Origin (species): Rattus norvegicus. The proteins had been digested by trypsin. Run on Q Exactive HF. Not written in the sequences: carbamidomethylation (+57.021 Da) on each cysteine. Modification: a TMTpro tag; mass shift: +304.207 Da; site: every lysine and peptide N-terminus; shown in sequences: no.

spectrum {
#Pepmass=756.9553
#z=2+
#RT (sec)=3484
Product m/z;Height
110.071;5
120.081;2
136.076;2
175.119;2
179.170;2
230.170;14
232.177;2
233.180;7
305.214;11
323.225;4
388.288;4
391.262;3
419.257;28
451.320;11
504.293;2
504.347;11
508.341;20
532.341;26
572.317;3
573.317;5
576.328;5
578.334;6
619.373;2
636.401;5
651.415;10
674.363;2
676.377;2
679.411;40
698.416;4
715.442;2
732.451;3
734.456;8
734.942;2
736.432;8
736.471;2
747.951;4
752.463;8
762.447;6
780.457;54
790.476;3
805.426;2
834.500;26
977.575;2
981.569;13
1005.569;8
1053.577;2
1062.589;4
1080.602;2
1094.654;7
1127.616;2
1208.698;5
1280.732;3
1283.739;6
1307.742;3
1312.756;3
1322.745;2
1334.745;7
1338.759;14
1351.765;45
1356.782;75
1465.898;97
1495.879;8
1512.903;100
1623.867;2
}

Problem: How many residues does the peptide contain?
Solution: The peptide has 8 residues.

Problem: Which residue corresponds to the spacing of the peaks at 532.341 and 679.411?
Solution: The match is phenylalanine (F): gap 147.070, residue mass 147.068.

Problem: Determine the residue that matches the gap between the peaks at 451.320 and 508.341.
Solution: That is a gap of 57.021, so it matches glycine (G) (residue mass 57.021).

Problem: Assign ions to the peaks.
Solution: 120.081 is imm F; 305.214 is tag ion; 391.262 is a1; 419.257 is b1; 451.320 is y1; 504.347 is a2; 508.341 is y2; 532.341 is b2; 619.373 is y3-NH3; 636.401 is y3; 651.415 is a3; 679.411 is b3; 715.442 is y4-H2O; 747.951 is parent-H2O^2+; 752.463 is a4; 762.447 is b4-H2O; 780.457 is b4; 834.500 is y5; 977.575 is a6; 981.569 is y6; 1005.569 is b6; 1062.589 is b7; 1094.654 is y7; 1512.903 is parent

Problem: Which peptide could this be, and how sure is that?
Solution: NLFTPQGK (prob. 99%)

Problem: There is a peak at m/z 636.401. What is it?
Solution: m/z 636.401 is due to y3, that is, the last 3 residues (QGK), charge 1+.